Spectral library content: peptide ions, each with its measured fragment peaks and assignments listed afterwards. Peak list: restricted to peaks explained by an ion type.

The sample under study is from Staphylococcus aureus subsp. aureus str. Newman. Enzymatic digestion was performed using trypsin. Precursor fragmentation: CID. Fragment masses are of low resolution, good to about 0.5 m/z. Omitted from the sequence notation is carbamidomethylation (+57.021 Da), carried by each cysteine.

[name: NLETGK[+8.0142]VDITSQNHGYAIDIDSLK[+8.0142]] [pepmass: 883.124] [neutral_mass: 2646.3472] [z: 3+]
|| Product m/z || Height || ion ||
|| 583.43 || 33.3 || y5 ||
|| 620.63 || 18.4 || y11^2 ||
|| 764.72 || 33.5 || y21^3 or b14-18^2 ||
|| 773.75 || 26.9 || b14^2 ||
|| 835.38 || 26.5 || y15^2 ||
|| 845.30 || 43.1 || y23^3 ||
|| 949.44 || 19.9 || y17^2 ||
|| 998.98 || 33.7 || y18^2 ||
|| 1033.28 || 59.4 || b19^2 ||
|| 1045.53 || 16.4 || y9 ||
|| 1067.29 || 22.0 || y19^2 ||
|| 1095.87 || 47.0 || y20^2 ||
|| 1102.73 || 51.7 || y10 ||
|| 1103.74 || 26.5 || y10+i ||
|| 1146.38 || 100.0 || y21^2 ||
|| 1210.96 || 70.2 || y22^2 ||
Conf.: secure

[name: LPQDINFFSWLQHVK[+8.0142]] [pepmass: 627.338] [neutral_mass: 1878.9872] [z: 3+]
|| Product m/z || Height || ion ||
|| 589.71 || 100.0 || y14^3 ||
|| 771.30 || 8.4 || y12^2 ||
|| 818.69 || 6.7 || y6 ||
|| 826.82 || 18.4 || y13-18^2 ||
|| 835.65 || 24.3 || y13^2 ||
|| 884.14 || 13.7 || y14^2 ||
|| 905.74 || 5.9 || y7 ||
Conf.: secure